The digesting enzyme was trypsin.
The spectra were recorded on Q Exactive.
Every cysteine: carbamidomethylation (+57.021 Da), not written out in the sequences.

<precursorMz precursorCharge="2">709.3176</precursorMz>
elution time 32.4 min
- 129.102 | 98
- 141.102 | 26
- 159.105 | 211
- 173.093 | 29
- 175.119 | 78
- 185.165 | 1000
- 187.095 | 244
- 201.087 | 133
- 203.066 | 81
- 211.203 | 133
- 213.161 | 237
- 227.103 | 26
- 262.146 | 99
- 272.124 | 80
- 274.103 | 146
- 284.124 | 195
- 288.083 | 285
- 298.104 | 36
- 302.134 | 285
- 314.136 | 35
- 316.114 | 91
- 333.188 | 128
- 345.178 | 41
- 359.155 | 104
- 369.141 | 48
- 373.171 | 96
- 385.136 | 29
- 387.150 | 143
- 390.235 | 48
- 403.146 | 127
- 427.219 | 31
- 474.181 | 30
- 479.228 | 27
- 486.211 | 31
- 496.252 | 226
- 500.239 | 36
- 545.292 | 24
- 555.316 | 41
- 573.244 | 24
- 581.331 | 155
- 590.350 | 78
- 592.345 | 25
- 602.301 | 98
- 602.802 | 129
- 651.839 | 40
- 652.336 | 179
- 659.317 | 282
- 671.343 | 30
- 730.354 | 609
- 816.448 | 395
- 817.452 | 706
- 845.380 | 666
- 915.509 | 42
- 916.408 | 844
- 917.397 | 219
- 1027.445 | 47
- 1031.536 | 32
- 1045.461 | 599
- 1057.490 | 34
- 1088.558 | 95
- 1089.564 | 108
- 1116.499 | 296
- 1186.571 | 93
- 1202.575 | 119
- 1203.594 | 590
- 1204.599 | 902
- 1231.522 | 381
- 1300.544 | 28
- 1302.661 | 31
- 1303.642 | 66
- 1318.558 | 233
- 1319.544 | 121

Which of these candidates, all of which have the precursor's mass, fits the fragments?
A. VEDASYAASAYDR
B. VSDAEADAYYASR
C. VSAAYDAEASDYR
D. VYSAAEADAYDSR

B
For the b and y ions, the match counts are 3 for A, 14 for B, 3 for C and 3 for D.

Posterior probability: 0.99
Annotated peaks: y8 916.408, y7 845.380, y6 730.354, y9 1045.461, y11 1231.522, y10 1116.499, b3 302.134, y5 659.317, y12 1318.558, y4 496.252, b3-H2O 284.124, internal SDA 274.103, internal DAEA 387.150, y3 333.188, internal SDAE 403.146, b4 373.171, internal DAE 316.114, internal AEA 272.124, y1 175.119, y9-H2O 1027.445, a4 345.178, internal DAE-H2O 298.104, y12-H2O 1300.544, y4-NH3 479.228, b6 573.244